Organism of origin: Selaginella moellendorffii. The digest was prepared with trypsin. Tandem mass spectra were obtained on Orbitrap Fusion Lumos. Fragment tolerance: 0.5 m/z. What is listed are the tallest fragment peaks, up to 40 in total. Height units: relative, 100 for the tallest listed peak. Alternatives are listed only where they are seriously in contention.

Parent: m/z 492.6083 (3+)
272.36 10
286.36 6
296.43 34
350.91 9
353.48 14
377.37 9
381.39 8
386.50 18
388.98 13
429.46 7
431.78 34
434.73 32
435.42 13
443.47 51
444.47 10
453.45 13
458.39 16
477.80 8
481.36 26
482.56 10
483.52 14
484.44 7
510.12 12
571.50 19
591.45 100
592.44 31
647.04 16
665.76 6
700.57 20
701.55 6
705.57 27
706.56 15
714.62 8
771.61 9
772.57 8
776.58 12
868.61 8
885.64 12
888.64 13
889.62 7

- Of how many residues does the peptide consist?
  Number of residues: 13.

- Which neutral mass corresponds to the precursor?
  A neutral mass of 1474.803 Da follows from (m/z − 1.00728) × 3.

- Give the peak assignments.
  591.45	y5
443.47	b8^2
296.43	y5^2
592.44	y5 iso1
705.57	y6
700.57	b6
571.50	b5
386.50	b7^2
458.39	b4
706.56	y6 iso1
353.48	y6^2
453.45	y8^2
388.98	y7^2
776.58	y7
885.64	b8
510.12	y9^2
771.61	b7
377.37	b7-H2O^2
350.91	b6^2
868.61	b8-NH3
381.39	y3
286.36	b5^2
665.76	b12^2
701.55	b6 iso1

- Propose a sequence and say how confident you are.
  SKELLEANPIYAK [99%]

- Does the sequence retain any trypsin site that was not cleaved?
  Cleavage was missed after K2, for a total of 1.

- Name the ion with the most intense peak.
  It is y5 at m/z 591.45: the last 5 residues (PIYAK), charge 1+.

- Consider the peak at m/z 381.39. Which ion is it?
  Assignment for m/z 381.39: y3, i.e. the last 3 residues (YAK), charge 1+.

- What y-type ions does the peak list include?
  y3, y5, y6, y7, y8 and y9.